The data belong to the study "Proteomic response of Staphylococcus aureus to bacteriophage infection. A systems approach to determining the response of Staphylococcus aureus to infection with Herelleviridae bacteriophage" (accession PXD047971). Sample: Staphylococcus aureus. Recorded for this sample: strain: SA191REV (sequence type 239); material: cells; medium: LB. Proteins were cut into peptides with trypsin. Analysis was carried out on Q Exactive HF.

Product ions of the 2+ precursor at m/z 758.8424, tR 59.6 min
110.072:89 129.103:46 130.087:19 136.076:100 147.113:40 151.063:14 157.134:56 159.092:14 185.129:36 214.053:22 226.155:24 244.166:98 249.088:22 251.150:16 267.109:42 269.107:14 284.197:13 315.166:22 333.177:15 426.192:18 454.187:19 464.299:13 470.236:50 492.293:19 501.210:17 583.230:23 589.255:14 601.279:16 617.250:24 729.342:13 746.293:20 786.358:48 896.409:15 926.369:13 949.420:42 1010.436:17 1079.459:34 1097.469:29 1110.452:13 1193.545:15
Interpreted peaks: no ion series assigned
Peptide matches: unidentified
Neutral mass: 1515.670 Da